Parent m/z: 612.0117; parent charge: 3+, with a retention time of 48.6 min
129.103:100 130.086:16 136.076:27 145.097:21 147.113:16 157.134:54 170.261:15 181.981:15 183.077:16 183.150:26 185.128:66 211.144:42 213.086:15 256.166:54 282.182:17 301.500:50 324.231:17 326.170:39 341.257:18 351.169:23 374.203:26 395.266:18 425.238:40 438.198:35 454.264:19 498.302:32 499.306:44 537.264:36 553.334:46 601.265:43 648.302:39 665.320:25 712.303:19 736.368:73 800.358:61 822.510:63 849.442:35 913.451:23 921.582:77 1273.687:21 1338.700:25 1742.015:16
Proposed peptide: IAALKPDLVIAQYSGM[Oxidation]K (high, 99%)
Mods: oxidation on M16; Formula: C83H140N20O24S; Calculated monoisotopic mass: 1833.0070 Da; Cleavages seen: 9 of 16; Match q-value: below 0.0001; Species: Streptomyces peucetius; Precursor neutral mass: 1833.013 Da; Order not shown by the fragments: I1-A2, L4-L8, A11-Q12, G15-M16
Peak labels: 147.11 = y1; 351.17 = y3; 438.20 = y4; 601.27 = y5; 800.36 = y7; 913.45 = y8; 185.13 = b2; 256.17 = b3; 822.51 = b8; 921.58 = b9; 129.10 = y1-H2O; 130.09 = y1-NH3; 374.20 = y4-CH4SO; 537.26 = y5-CH4SO; 712.30 = y6-NH3; 736.37 = y7-CH4SO; 849.44 = y8-CH4SO; 1273.69 = y12-CH4SO; 157.13 = a2; 326.17 = int PDL; 425.24 = int PDLV; 454.26 = int LKPD; 136.08 = Imm-Y

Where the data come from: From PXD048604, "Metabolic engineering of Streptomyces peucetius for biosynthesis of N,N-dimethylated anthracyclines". The sample was prepared from Streptomyces peucetius subsp. caesius. The protease here was trypsin. Acquired on Q Exactive HF with HCD.